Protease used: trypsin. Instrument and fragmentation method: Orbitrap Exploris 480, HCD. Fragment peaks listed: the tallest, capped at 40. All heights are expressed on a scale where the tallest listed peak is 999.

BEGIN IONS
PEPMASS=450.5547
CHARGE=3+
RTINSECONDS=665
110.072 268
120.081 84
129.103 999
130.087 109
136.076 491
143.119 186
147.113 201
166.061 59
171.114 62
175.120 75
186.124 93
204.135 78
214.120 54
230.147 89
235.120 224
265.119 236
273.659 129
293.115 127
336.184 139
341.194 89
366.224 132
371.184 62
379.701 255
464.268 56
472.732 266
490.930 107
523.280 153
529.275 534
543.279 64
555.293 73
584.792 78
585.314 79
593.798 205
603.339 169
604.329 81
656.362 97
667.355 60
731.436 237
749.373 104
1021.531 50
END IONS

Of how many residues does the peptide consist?
The peptide is 12 residues long.

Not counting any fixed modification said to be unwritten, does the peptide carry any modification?
No, none.

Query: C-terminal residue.
Arginine, symbol R.

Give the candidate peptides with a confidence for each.
YELGEPDASGRR
Match probability: 99%
Runners-up: none

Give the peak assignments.
175.120 (y1); 273.659 (y5^2); 379.701 (y7^2); 472.732 (y9^2); 529.275 (y10^2); 593.798 (y11^2); 293.115 (b2); 371.184 (y7-17^2); 584.792 (y11-18^2); 265.119 (a2); 136.076 (Imm-Y)
Likely also present: TKPHVNVGTIGHVDHGK (4+), giving 147.113 (y1); 204.135 (y2); 341.194 (y3); 464.268 (b4); 555.293 (y5); 749.373 (y7)